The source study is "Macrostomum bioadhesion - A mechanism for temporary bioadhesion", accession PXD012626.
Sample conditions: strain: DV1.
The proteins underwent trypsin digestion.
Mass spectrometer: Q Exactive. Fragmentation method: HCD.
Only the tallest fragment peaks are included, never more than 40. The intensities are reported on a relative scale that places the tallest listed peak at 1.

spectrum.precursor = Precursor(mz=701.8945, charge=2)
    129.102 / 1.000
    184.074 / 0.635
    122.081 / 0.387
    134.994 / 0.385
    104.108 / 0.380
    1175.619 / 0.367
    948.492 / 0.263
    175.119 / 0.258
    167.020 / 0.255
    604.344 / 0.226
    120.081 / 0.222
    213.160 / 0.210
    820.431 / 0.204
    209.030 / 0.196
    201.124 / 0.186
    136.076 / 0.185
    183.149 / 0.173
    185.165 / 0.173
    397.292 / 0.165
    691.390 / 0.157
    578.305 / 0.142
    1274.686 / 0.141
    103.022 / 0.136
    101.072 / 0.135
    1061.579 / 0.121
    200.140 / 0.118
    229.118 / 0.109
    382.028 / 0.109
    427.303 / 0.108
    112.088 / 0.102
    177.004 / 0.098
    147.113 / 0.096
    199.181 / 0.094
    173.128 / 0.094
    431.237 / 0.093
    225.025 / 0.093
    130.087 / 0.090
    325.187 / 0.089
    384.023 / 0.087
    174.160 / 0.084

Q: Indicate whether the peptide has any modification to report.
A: None.

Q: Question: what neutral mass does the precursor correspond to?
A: Mass (neutral) 1401.774 Da, computed as (m/z − 1.00728) × 2.

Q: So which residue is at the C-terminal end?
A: Arginine (R)

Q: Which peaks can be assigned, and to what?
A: 175.119 [y1+], 431.237 [y4+], 578.305 [y5+], 691.390 [y6+], 820.431 [y7+], 948.492 [y8+], 1061.579 [y9+], 1175.619 [y10+], 1274.686 [y11+], 325.187 [b3-NH3+], 101.072 [Q immonium], 112.088 [R-NH3 immonium], 120.081 [F immonium]

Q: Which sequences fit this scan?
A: KVNLQELFAGQR (prob. 0.99)

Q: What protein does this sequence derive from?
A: Peroxiredoxin-5, mitochondrial (A0A1I8I5Z7), residues 315 to 326; number of other genes with the same peptide: 4.

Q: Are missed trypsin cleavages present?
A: Missed after K1; count 1.